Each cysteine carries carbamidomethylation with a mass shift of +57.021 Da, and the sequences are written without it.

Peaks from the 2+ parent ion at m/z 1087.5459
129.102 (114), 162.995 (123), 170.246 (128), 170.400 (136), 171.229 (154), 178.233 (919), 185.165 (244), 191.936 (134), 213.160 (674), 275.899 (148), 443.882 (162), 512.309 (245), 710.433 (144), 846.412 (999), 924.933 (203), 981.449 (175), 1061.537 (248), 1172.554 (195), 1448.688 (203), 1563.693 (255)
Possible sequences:
1. VLIADVDCVQSKPICEAEK [0.90]
Modifications: only the fixed ones; Explained intensity: 60%; Backbone bonds with an ion: 7 of 18; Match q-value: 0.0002; From protein: Thioredoxin domain-containing protein 5 homolog (LOC113496860, A0A7E5VUL8); Protein positions: 321-339; Taxon: Trichoplusia ni; Observed mass: 2173.077 Da
Peak annotations: 129.102 (y1-H2O+); 185.165 (a2+); 213.160 (b2+); 512.309 (b5+); 846.412 (y7+); 924.933 (y16++); 1061.537 (y9+); 1172.554 (y10-NH3+); 1448.688 (y12+); 1563.693 (y13+)

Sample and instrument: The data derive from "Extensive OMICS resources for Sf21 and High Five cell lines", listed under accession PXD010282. The study covers Spodoptera frugiperda and Trichoplusia ni. Experimental condition: strain: High Five; material: cells; extract: tryptic peptides, high pH reversed-phase prefractionated; method: MaxQuant Andromeda peak list, HCD FTMS. Proteins were cut into peptides with trypsin. Processing: isotope clusters collapsed and converted to charge 1; other peaks left as measured.